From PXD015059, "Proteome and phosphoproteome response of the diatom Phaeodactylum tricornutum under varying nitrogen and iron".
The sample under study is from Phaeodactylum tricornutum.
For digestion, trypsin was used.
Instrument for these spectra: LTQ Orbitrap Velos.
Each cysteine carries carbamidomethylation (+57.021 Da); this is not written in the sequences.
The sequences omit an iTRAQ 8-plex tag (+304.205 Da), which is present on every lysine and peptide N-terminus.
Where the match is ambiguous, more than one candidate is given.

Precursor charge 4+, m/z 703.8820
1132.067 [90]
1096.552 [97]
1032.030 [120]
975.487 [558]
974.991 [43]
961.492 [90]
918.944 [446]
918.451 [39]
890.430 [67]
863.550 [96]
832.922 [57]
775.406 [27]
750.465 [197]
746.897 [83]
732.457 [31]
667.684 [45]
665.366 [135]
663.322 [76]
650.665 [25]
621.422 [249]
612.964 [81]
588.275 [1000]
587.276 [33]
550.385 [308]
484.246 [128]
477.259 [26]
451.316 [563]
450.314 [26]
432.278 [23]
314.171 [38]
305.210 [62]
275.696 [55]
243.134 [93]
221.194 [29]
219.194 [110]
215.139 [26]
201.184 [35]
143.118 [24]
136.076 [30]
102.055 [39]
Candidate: GDADFSKYGDDGILQ[Deamidated]AVK [almost certain, 99%]
Modifications: deamidation on Q15 | Elemental formula: C104[13C]21H198N29[15N]3O40 | Matched intensity: 67% | Bonds covered: 13 of 17 | Taxon: Phaeodactylum tricornutum | Neutral mass: 2811.499 Da | Order taken from the database: G1-D2, A3-D4, F5-K7
Annotation:
1132.067 [90] [b16^2]
1096.552 [97] [b15^2]
1032.030 [120] [b14^2]
975.487 [558] [b13^2]
974.991 [43] [none]
961.492 [90] [none]
918.944 [446] [b12^2]
918.451 [39] [none]
890.430 [67] [b11^2]
863.550 [96] [y5]
832.922 [57] [b10^2]
775.406 [27] [b9^2]
750.465 [197] [y4]
746.897 [83] [b8^2]
732.457 [31] [y4-H2O]
667.684 [45] [none]
665.366 [135] [b7^2]
663.322 [76] [b4]
650.665 [25] [none]
621.422 [249] [y3]
612.964 [81] [none]
588.275 [1000] [none]
587.276 [33] [none]
550.385 [308] [y2]
484.246 [128] [none]
477.259 [26] [b2]
451.316 [563] [y1]
450.314 [26] [none]
432.278 [23] [y5^2]
314.171 [38] [int LQ[Deamidated]A]
305.210 [62] [cleaved tag]
275.696 [55] [y2^2]
243.134 [93] [int LQ[Deamidated]]
221.194 [29] [none]
219.194 [110] [none]
215.139 [26] [int LQ[Deamidated]-CO]
201.184 [35] [none]
143.118 [24] [none]
136.076 [30] [immonium Y]
102.055 [39] [none]